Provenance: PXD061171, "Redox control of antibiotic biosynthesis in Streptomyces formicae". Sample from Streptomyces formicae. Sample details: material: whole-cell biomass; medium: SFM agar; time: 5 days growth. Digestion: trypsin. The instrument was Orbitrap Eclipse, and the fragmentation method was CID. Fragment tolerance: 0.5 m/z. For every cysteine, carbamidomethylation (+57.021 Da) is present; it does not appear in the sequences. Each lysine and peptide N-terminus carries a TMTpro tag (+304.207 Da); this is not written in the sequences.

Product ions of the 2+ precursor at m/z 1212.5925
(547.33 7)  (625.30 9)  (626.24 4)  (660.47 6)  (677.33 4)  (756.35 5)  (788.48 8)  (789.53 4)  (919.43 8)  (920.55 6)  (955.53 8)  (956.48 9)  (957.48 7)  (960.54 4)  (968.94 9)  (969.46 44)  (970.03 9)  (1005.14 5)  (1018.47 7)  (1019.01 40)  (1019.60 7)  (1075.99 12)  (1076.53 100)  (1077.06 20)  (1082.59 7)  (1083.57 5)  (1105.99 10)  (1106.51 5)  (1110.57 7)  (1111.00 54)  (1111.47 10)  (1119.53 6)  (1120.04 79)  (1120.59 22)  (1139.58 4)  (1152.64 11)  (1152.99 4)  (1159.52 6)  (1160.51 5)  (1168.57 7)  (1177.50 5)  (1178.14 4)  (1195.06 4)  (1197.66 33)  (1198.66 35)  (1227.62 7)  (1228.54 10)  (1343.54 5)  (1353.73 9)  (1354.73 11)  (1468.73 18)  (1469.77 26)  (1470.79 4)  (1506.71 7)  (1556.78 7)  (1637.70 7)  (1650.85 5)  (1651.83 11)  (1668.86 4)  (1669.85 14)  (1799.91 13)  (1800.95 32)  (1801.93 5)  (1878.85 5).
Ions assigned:
y6: 625.30
y7 +M: 756.35
y9 +SI: 956.48
y12 +GVD: 1227.62
b2 +LE: 547.33
b3 +L: 660.47
b4 +Q: 788.48
b5 +M: 919.43
b6 +Y: 1082.59
b7 +D: 1197.66
b9 +GV: 1353.73
b10 +D: 1468.73
b12 +SI: 1668.86
b13 +M: 1799.91
b14^2 +H: 969.46
b15^2 +V: 1019.01
b16^2 +D: 1075.99
b17^2 +S: 1120.04
y11-H2O: 1152.64
b12-H2O: 1650.85
b12-NH3: 1651.83
y6 M+1: 626.24
b4 M+1: 789.53
b5 M+1: 920.55
y9 M+1: 957.48
b6 M+1: 1083.57
Candidate: LELQMYDGVDSIMHVDSPA [very strong]
Monoisotopic mass: 2423.1673 Da | Precursor error: +1.3 ppm | Matched intensity: 43% | Species: Streptomyces formicae | Residues the ladder does not order: L1-E2, G8-V9, S11-I12, P18-A19